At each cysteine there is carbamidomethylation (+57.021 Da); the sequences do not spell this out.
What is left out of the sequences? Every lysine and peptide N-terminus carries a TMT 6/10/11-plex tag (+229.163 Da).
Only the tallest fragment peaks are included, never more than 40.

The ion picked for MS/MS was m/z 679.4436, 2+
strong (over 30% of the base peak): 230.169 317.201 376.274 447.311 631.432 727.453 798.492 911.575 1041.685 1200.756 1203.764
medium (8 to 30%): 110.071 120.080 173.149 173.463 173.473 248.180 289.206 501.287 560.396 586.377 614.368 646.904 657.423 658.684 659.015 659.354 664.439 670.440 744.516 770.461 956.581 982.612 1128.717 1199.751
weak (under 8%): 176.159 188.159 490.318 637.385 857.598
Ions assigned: 230.169 = intact tag; 289.206 = a1; 317.201 = b1; 376.274 = y1; 447.311 = y2; 501.287 = b3; 560.396 = y3; 586.377 = a4; 614.368 = b4; 631.432 = y4; 670.440 = prec-H2O(2+); 727.453 = b5; 744.516 = y5; 798.492 = b6; 857.598 = y6; 911.575 = b7; 982.612 = b8; 1041.685 = y8
Shortlist:
- SPSLIALAK 99%
Mods: only the fixed ones; Precursor error: -1.5 ppm; Matched intensity: 65%; Bond coverage: 7 of 8; Protein: Methyltransferase type 11 domain-containing protein (CTHT_0008400, G0S016); Protein positions: 94-102; Protein's organism: Chaetomium thermophilum; Precursor neutral mass: 1356.873 Da; Residues the ladder does not order: P2-S3

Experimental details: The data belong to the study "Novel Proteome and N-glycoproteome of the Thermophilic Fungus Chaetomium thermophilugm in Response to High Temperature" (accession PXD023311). The sample was prepared from Thermochaetoides thermophila. Sample conditions: strain: CGMCC 3.17990; material: mycelium; medium: CCM medium; time: 3 days growth; temperature: 30, 50 and 55 °C mixed in one TMT set; fraction: 9. The proteins had been digested by trypsin. Data were collected with HCD fragmentation on Q Exactive Plus.